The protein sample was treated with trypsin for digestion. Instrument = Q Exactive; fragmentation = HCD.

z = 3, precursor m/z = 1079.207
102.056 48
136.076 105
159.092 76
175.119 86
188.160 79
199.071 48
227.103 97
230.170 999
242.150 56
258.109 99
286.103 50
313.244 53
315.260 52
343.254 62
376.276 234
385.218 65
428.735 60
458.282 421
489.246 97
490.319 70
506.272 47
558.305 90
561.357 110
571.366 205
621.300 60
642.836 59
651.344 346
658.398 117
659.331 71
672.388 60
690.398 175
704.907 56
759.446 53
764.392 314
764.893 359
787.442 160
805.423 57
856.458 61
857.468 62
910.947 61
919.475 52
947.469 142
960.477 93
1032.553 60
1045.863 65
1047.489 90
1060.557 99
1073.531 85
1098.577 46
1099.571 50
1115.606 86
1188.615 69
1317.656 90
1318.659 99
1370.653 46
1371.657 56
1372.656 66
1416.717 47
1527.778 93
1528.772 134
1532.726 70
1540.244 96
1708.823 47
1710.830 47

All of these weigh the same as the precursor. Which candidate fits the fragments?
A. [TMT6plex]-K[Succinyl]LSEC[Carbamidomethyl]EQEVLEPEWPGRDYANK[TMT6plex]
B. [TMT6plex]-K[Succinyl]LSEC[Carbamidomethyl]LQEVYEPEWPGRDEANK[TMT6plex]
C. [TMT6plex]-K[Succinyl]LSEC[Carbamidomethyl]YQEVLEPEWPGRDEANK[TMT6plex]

The answer is B. Count the b and y ions that match: 8 for A, 21 for B and 16 for C.

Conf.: strong, 90%
Interpreted peaks:
y1 376.28
y2 490.32
y3 561.36
y4 690.40
y5 805.42
y8 1115.61
y8^2 558.31
y9^2 651.34
y11 1527.78
y11^2 764.39
b1 458.28
b2 571.37
b3 658.40
b4 787.44
b5 947.47
b6 1060.56
b7 1188.62
b8 1317.66
b8^2 659.33
b9 1416.72
b11 1708.82
y4-18 672.39
y8-17 1098.58
y9-17^2 642.84
b4-18^2 385.22
a4 759.45
a5 919.48
precursor-17^3 1073.53
int(EP) 227.10
int(LQ) 242.15
int(QE) 258.11
imm. E 102.06
imm. Y 136.08
imm. W 159.09
whole tag 230.17
y11^2 13C 764.89
y8-17 13C 1099.57
b8 13C 1318.66
y11 13C 1528.77